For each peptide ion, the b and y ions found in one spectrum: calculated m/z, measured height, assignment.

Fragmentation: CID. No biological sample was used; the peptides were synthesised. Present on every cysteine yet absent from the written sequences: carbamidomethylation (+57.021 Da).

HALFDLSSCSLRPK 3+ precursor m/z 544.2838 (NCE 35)
209.103=15 = b2, 244.166=10 = y2,
322.187=5 = b3, 349.187=2 = b6++,
380.710=8 = y6++, 392.703=10 = b7++,
400.267=12 = y3, 424.226=27 = y7++,
467.742=15 = y8++, 469.256=5 = b4,
513.351=18 = y4, 516.234=5 = b9++,
524.284=95 = y9++, 581.798=5 = y10++,
584.283=52 = b5, 600.383=35 = y5,
655.332=25 = y11++, 694.343=52 = b12++,
697.367=32 = b6, 711.874=100 = y12++,
742.869=5 = b13++, 747.393=83 = y13++,
760.413=25 = y6, 784.399=12 = b7,
847.445=22 = y7, 871.431=5 = b8,
934.477=10 = y8

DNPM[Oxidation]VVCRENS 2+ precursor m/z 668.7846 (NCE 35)
474.165=2 = b4, 505.237=8 = y4,
554.250=100 = y9++, 559.242=4 = b9++,
573.234=8 = b5, 611.271=3 = y10++,
616.263=17 = b10++, 672.302=4 = b6,
764.336=13 = y6, 832.333=7 = b7,
863.404=4 = y7, 988.434=3 = b8,
1010.439=1 = y8, 1107.492=3 = y9,
1117.476=8 = b9

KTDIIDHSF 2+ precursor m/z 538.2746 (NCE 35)
166.086=18 = y1, 230.150=6 = b2,
253.118=33 = y2, 345.177=24 = b3,
366.190=6 = y6++, 390.177=70 = y3,
412.219=48 = b7++, 423.703=6 = y7++,
455.735=100 = b8++, 458.261=12 = b4,
474.227=6 = y8++, 505.204=21 = y4,
571.345=9 = b5, 618.288=24 = y5,
686.372=12 = b6, 731.372=9 = y6,
823.431=36 = b7, 846.399=15 = y7,
910.463=9 = b8, 947.447=39 = y8

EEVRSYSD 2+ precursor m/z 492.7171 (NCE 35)
221.077=100 = y2, 259.092=4 = b2,
358.161=4 = b3, 363.674=4 = y6++,
384.140=9 = y3, 426.198=43 = b7++,
428.196=4 = y7++, 471.172=57 = y4,
514.262=6 = b4, 601.294=4 = b5,
627.273=26 = y5, 726.342=11 = y6,
764.357=15 = b6, 851.389=9 = b7,
855.384=4 = y7

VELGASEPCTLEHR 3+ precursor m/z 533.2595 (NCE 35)
229.118=12 = b2, 342.202=3 = b3,
456.721=1 = y7++, 521.243=1 = y8++,
564.759=6 = y9++, 600.277=4 = y10++,
628.788=34 = y11++, 685.330=100 = y12++,
749.851=7 = y13++, 912.436=1 = y7

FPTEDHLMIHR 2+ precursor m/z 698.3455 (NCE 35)
245.128=4 = b2, 312.178=16 = y2,
346.176=5 = b3, 364.156=2 = b6++,
403.726=9 = y6++, 425.262=23 = y3,
461.240=4 = y7++, 475.219=8 = b4,
486.218=3 = b8++, 525.761=5 = y8++,
542.760=1 = b9++, 556.302=40 = y4,
576.285=43 = y9++, 590.246=42 = b5,
611.290=4 = b10++, 624.811=100 = y10++,
669.386=31 = y5, 727.305=13 = b6,
806.445=75 = y6, 840.389=24 = b7,
921.472=29 = y7, 971.429=17 = b8,
1050.515=21 = y8, 1084.513=18 = b9,
1151.563=25 = y9, 1221.572=21 = b10,
1248.615=2 = y10

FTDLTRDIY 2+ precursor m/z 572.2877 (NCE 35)
182.081=18 = y1, 249.123=14 = b2,
283.650=2 = y4++, 295.165=6 = y2,
364.150=9 = b3, 410.192=2 = y3,
425.209=13 = b7++, 477.234=9 = b4,
481.751=100 = b8++, 498.753=4 = y8++,
566.293=10 = y4, 667.341=32 = y5,
734.383=7 = b6, 780.425=12 = y6,
849.410=21 = b7, 895.452=43 = y7,
962.494=55 = b8, 996.500=4 = y8

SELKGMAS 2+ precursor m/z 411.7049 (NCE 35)
177.087=8 = y2, 217.082=53 = b2,
303.668=1 = y6++, 323.665=2 = b6++,
330.166=9 = b3, 359.184=13 = b7++,
365.149=6 = y4, 368.189=3 = y7++,
458.261=4 = b4, 493.244=14 = y5,
515.282=3 = b5, 606.328=100 = y6,
646.323=16 = b6, 717.360=51 = b7

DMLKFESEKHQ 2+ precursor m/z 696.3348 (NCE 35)
247.075=10 = b2, 284.135=25 = y2,
360.159=9 = b3, 412.230=27 = y3,
452.712=3 = y7++, 488.254=4 = b4,
516.759=13 = y8++, 541.273=6 = y4,
554.771=1 = b9++, 573.301=29 = y9++,
623.300=100 = b10++, 628.305=17 = y5,
635.322=12 = b5, 638.821=89 = y10++,
757.348=16 = y6, 764.365=10 = b6,
851.397=4 = b7, 904.416=53 = y7,
980.439=11 = b8, 1032.511=14 = y8,
1108.534=23 = b9, 1145.595=3 = y9,
1245.593=12 = b10

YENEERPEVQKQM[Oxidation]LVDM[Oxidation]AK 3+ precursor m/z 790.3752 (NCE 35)
240.610=6 = y4++, 293.113=11 = b2,
365.185=25 = y3, 407.156=6 = b3,
411.175=3 = b6++, 480.212=22 = y4,
484.233=8 = y8++, 524.223=3 = b8++,
536.199=14 = b4, 548.280=19 = y9++,
573.757=11 = b9++, 579.281=25 = y5,
612.310=14 = y10++, 637.786=11 = b10++,
661.844=19 = y11++, 665.241=22 = b5,
692.365=31 = y6, 701.833=19 = b11++,
726.365=78 = y12++, 765.863=47 = b12++,
774.892=31 = y13++, 821.342=44 = b6,
839.400=56 = y7, 852.942=14 = y14++,
895.923=14 = b14++, 917.464=28 = y15++,
918.395=8 = b7, 945.457=11 = b15++,
967.459=31 = y8, 1002.970=100 = b16++,
1039.006=56 = y17++, 1047.438=39 = b8,
1076.488=8 = b17++, 1095.554=11 = y9,
1103.528=17 = y18++, 1112.006=19 = b18++,
1146.506=44 = b9, 1274.565=61 = b10,
1402.660=33 = b11

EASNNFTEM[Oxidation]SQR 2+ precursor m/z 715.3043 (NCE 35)
303.178=7 = y2, 384.171=4 = y6++,
390.210=30 = y3, 402.162=1 = b4,
514.727=3 = y8++, 516.205=6 = b5,
537.245=38 = y4, 571.748=6 = y9++,
615.264=55 = y10++, 650.783=3 = y11++,
663.273=8 = b6, 666.288=49 = y5,
764.321=3 = b7, 767.335=100 = y6,
893.364=4 = b8, 914.404=41 = y7,
1028.447=22 = y8, 1040.399=5 = b9,
1127.431=2 = b10, 1142.490=5 = y9,
1229.521=3 = y10, 1255.490=4 = b11

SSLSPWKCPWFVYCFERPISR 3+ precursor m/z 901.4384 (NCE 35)
314.698=4 = y5++, 375.235=2 = y3,
472.288=3 = y4, 532.769=1 = y8++,
614.301=2 = y9++, 628.389=3 = y5,
663.835=2 = y10++, 737.369=2 = y11++,
738.361=1 = b12++, 786.414=2 = b7,
830.409=2 = y12++, 878.935=49 = y13++,
946.445=3 = b8, 958.950=71 = y14++,
1022.998=36 = y15++, 1116.037=18 = y16++,
1164.564=100 = y17++, 1208.080=18 = y18++,
1264.622=5 = y19++

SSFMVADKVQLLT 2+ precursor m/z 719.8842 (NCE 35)
233.150=2 = y2, 346.234=1 = y3,
453.180=1 = b4, 474.292=2 = y4,
547.271=8 = b10++, 552.249=5 = b5,
573.361=2 = y5, 603.813=70 = b11++,
623.286=4 = b6, 632.852=3 = y11++,
660.355=100 = b12++, 676.368=1 = y12++,
701.456=5 = y6, 738.313=3 = b7,
816.483=2 = y7, 866.408=2 = b8,
887.520=6 = y8, 965.476=5 = b9,
986.588=2 = y9, 1093.535=10 = b10,
1206.619=14 = b11